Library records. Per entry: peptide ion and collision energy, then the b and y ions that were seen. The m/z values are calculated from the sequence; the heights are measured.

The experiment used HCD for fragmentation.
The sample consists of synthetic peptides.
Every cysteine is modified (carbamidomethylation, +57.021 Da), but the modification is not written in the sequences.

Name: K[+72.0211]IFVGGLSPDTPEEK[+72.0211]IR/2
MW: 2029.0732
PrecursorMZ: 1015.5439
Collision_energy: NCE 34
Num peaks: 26
175.119 25 y1
288.203 5 y2
314.207 82 b2
461.276 74 b3
488.319 11 y3
560.344 6 b4
578.796 4 y9^2
617.362 16 y4
617.366 16 b5
622.312 1 y10^2
674.387 7 b6
746.404 2 y5
787.471 3 b7
843.457 40 y6
874.503 1 b8
928.488 1 b16^2
944.505 86 y7
1059.532 11 y8
1156.584 100 y9
1243.616 70 y10
1356.701 16 y11
1413.722 28 y12
1413.726 28 b13
1470.743 96 y13
1569.812 28 y14
1716.880 25 y15

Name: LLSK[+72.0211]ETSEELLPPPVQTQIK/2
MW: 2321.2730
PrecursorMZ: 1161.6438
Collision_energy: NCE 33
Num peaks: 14
147.113 2 y1
227.175 2 b2
260.197 1 y2
489.303 3 y4
617.362 3 y5
643.366 2 b5
744.414 2 b6
813.483 8 y7
910.536 20 y8
1007.588 100 y9
1089.531 7 b9
1120.672 9 y10
1202.615 3 b10
1362.799 1 y12

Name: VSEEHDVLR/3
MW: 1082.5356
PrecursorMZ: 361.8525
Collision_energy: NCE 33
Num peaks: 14
175.119 73 y1
187.108 6 b2
288.203 22 y2
316.150 8 b3
320.182 71 y5^2
384.704 7 y6^2
387.271 59 y3
449.225 2 y7^2
492.741 12 y8^2
502.298 100 y4
639.357 52 y5
697.279 5 b6
768.400 36 y6
897.442 2 y7

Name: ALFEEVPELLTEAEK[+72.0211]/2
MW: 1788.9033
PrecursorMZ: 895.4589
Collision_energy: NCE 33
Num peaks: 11
185.128 19 b2
219.134 4 y1
332.197 15 b3
461.239 9 b4
551.287 4 y9^2
590.282 4 b5
689.350 8 b6
1004.515 4 y8
1101.567 100 y9
1200.636 13 y10
1329.678 7 y11

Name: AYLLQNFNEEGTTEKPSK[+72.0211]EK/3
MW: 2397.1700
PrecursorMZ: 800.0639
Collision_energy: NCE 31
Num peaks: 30
147.113 15 y1
235.108 100 b2
276.155 4 y2
348.192 56 b3
394.729 1 y6^2
461.276 5 b4
509.774 2 y8^2
563.304 6 y4
588.809 3 y10^2
653.330 6 y11^2
660.356 42 y5
717.852 3 y12^2
774.873 8 y13^2
788.451 9 y6
848.407 10 y14^2
850.446 1 b7
905.429 43 y15^2
917.494 5 y7
961.960 3 b17^2
969.458 13 y16^2
1018.542 3 y8
1026.000 6 y17^2
1082.542 11 y18^2
1119.589 3 y9
1176.611 8 y10
1305.653 3 y11
1434.696 4 y12
1548.739 4 y13
1695.807 2 y14
1809.850 1 y15

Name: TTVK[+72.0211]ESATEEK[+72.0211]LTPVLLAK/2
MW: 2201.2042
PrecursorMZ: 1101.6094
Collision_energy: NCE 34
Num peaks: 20
147.113 13 y1
203.103 14 b2
218.150 21 y2
302.171 13 b3
331.234 22 y3
444.318 24 y4
502.287 15 b4
631.330 4 b5
640.439 100 y6
741.487 32 y7
854.571 18 y8
890.447 3 b8
1054.687 12 y9
1148.532 3 b10
1183.730 17 y10
1312.772 11 y11
1413.820 21 y12
1484.857 8 y13
1571.889 17 y14
1700.932 10 y15